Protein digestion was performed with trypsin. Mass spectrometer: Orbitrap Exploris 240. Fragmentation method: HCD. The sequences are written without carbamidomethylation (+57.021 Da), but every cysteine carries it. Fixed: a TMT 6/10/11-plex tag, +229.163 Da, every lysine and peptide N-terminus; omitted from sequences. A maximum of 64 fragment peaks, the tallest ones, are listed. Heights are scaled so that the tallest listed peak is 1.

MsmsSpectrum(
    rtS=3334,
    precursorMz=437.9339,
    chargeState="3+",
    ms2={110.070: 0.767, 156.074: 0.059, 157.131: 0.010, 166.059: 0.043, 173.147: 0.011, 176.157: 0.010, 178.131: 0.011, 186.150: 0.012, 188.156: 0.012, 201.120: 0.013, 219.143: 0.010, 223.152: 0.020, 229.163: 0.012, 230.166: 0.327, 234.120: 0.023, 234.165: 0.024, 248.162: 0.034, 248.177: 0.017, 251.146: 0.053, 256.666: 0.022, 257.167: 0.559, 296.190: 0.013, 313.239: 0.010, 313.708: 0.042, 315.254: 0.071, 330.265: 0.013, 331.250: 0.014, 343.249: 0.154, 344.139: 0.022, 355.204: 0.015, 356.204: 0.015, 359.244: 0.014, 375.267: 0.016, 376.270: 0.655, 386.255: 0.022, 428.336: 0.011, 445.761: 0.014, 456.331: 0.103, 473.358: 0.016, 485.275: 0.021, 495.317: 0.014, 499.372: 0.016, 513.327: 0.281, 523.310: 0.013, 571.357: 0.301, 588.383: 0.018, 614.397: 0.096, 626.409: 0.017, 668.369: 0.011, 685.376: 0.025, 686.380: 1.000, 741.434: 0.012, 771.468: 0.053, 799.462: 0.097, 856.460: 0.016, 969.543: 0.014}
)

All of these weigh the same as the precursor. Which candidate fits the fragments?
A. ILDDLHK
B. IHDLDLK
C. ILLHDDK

A
Matched ions (b and y): 14 for A, 5 for B and 6 for C.

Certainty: secure
Annotated peaks:
110.07: Imm-H
223.15: int LH-CO
230.17: cleaved tag
251.15: int LH
257.17: y2^2
313.71: y3^2
315.25: a1
343.25: b1
344.14: int LDD
359.24: y1-NH3
376.27: y1
428.34: a2
456.33: b2
485.28: y6^2
495.32: y2-H2O
513.33: y2
571.36: b3
626.41: y3
668.37: b4-H2O
686.38: b4
741.43: y4
771.47: a5
799.46: b5
856.46: y5
969.54: y6